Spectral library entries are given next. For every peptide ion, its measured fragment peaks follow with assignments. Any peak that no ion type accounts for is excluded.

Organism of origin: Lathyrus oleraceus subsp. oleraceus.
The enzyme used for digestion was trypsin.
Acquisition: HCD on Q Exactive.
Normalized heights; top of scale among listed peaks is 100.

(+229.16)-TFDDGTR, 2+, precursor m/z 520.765
112.0872 9 imm(R-NH3)
120.0809 14 imm(F)
141.0657 3 internal-GT-H2O
157.1084 3 y1-H2O
158.0923 36 y1-NH3
159.0761 7 internal-GT
175.1189 69 y1
230.1701 50 intact tag
231.0608 2 internal-DD
259.1400 8 y2-NH3
263.1026 3 internal-FD
276.1668 4 y2
303.2224 9 a1
315.1775 4 y3-H2O
316.1620 8 y3-NH3
331.2174 22 b1
333.1877 100 y3
431.1879 5 y4-NH3
448.2148 32 y4
450.2909 4 a2
478.2856 9 b2
511.7598 2 parent-H2O 2+
563.2421 4 y5
593.3132 35 b3
690.3300 3 b4-H2O
708.3400 35 b4
710.3105 6 y6
765.3615 10 b5
Confidence: 99%

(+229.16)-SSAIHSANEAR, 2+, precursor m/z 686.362
110.0715 96 imm(H)
112.0873 8 imm(R-NH3)
158.0925 24 y1-NH3
175.1188 47 y1
225.0980 21 internal-HS
230.1696 71 intact tag
244.0930 12 internal-NE
246.1564 56 y2
317.2023 21 b1
363.2116 36 b5 2+
376.2373 24 a2
397.7212 27 b6-H2O 2+
404.2338 33 b2
406.7239 16 b6 2+
447.2766 36 a3
475.2712 74 b3
560.3596 21 a4
588.3551 100 b4
647.3110 39 y6
784.3680 17 y7
897.4551 22 y8
Confidence: 99%

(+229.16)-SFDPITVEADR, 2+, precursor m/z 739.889
112.0871 9 imm(R-NH3)
120.0810 8 imm(F)
158.0924 16 y1-NH3
173.1283 9 internal-TV-CO
175.1189 96 y1
183.1492 16 internal-PI-CO
185.0921 4 internal-DP-CO
201.1235 9 internal-TV
211.1441 11 internal-PI
213.0869 5 internal-DP
229.1185 5 internal-VE
230.1701 65 intact tag
273.1188 11 y2-NH3
289.2072 16 a1
290.1460 4 y2
294.1812 16 internal-PIT-H2O
312.1919 15 internal-PIT
317.2022 32 b1
330.1656 4 internal-TVE
344.1569 8 y3-NH3
361.1823 24 y3
436.2753 14 a2
464.2707 13 b2
473.1996 4 y4-NH3
490.2253 5 y4
540.3027 5 internal-PITVE
579.2976 100 b3
589.2952 5 y5
676.3506 14 b4
690.3429 5 y6
761.4400 6 a5
789.4341 13 b5
872.4713 13 b6-H2O
882.4648 5 y8-H2O
883.4575 5 y8-NH3
890.4786 9 b6
900.4782 90 y8
Confidence: 99%

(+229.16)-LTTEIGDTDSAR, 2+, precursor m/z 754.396
112.0871 6 imm(R-NH3)
158.0924 17 y1-NH3
159.0764 5 internal-SA
175.1189 51 y1
199.0712 4 internal-DT-H2O
217.0817 4 internal-DT
229.1294 6 y2-NH3
230.1701 100 intact tag
246.1559 5 y2
286.1396 4 internal-IGD
315.1773 4 y3-H2O
315.2591 19 a1
316.1613 6 y3-NH3
333.1877 61 y3
343.2540 24 b1
416.3075 12 a2
444.3020 21 b2
545.3506 8 b3
549.2626 36 y5
646.3972 8 a4
674.3921 31 b4
721.3112 4 y7
787.4758 8 b5
834.3987 8 y8
844.4973 4 b6
959.5258 9 b7
1064.4861 5 y10
1165.5355 6 y11
1175.5978 6 b9
Confidence: 99%

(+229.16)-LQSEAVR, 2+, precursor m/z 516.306
112.0869 7 imm(R-NH3)
143.1177 9 internal-AV-CO
157.1083 3 y1-H2O
158.0923 24 y1-NH3
171.1125 6 internal-AV
175.1188 100 y1
198.0871 5 internal-QS-H2O
199.0712 3 internal-SE-H2O
201.0870 5 internal-EA
216.0974 4 internal-QS
217.0815 6 internal-SE
230.1699 72 intact tag
257.1602 15 y2-NH3
274.1872 6 y2
288.1184 9 internal-SEA
315.2588 19 a1
327.1291 6 internal-QSE-H2O
328.1969 5 y3-NH3
343.2536 24 b1
345.1399 4 internal-QSE
345.2240 29 y3
416.1768 5 internal-QSEA
443.3166 3 a2
471.3128 26 b2
474.2672 4 y4
530.3483 5 a3
540.3346 8 b3-H2O
558.3444 24 b3
561.2990 10 y5
659.3917 20 a4
669.3764 6 b4-H2O
671.3464 6 y6-H2O
672.3334 6 y6-NH3
687.3865 68 b4
689.3563 13 y6
730.4288 9 a5
758.4238 37 b5
857.4886 5 b6
Confidence: 99%

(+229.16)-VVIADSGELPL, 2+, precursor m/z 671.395
159.0765 2 internal-AD-CO
187.0714 5 internal-AD
229.1547 100 y2
230.1698 27 intact tag
256.0928 4 internal-ADS-H2O
274.1036 2 internal-ADS
301.2436 16 a1
329.2384 38 b1
342.2380 2 y3
400.3122 6 a2
428.3070 48 b2
513.3958 5 a3
541.3911 32 b3
612.4279 16 b4
727.4550 26 b5
814.4872 8 b6
853.4976 5 b7-H2O
871.5084 15 b7
972.5568 9 a8
982.5402 2 b8-H2O
1000.5518 15 b8
Confidence: 99%